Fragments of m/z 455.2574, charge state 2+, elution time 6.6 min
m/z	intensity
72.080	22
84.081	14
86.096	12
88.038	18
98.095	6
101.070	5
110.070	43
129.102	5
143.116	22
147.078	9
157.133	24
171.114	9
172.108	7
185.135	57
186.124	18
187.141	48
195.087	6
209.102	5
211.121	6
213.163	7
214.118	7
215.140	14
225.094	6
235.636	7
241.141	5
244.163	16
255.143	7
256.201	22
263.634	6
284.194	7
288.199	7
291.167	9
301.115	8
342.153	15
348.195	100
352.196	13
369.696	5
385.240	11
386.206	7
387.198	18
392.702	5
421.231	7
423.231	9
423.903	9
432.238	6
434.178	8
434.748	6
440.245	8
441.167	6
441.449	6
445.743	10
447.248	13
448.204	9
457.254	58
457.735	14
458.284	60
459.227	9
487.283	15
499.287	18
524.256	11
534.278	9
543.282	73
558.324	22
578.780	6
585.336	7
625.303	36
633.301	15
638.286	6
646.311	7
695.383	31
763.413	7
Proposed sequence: TIHAPVGSK - 99%
Precursor mass error: -8.5 ppm
Intensity explained: 33%
Bonds covered: 5 of 8
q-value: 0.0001
Order taken from the database: T1-I2, P5-V6, G7-S8
Fragment assignments:
72.080	V immonium
84.081	K-NH3 immonium
86.096	L/I immonium
110.070	H immonium
129.102	y1-H2O
187.141	a2
215.140	b2
235.636	y5-NH3^2
291.167	y3
348.195	y7^2
352.196	b3
423.231	b4
487.283	y5
558.324	y6
695.383	y7
763.413	b8

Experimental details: Sample species: Methylotuvimicrobium alcaliphilum 20Z. The sample: material: cells; medium: Pi medium with methane. The digestion used trypsin. The instrument used was 6550 iFunnel Q-TOF LC/MS.